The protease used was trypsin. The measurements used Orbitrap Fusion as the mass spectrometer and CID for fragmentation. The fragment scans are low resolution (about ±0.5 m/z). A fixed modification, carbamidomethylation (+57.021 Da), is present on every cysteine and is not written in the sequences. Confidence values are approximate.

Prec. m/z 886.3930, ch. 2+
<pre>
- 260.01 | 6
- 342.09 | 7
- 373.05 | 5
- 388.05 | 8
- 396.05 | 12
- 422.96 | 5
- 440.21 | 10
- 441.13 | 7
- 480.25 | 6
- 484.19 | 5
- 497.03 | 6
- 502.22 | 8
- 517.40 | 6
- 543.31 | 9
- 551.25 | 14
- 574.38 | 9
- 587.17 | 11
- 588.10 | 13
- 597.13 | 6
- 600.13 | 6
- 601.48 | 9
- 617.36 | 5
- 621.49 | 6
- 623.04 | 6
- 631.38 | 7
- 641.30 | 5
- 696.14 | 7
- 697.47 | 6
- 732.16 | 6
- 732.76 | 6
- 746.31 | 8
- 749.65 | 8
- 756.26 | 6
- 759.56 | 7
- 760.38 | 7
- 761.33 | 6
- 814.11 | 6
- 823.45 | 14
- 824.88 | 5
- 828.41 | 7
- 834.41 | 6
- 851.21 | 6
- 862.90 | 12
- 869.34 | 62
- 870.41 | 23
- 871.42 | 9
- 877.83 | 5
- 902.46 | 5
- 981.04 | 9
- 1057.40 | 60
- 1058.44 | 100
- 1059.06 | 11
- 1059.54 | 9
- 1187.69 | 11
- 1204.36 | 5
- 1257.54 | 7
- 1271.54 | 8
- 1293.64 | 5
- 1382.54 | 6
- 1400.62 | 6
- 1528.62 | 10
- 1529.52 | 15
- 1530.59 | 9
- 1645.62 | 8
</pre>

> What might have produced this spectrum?
- GAEEEAKPAEEEEEPK (0.99)

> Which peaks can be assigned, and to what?
y3 373.05
y4 502.22
y5 631.38
y9 1057.40
b6 587.17
b14 1528.62
y4-H2O 484.19
b7-H2O 697.47
b13-NH3 1382.54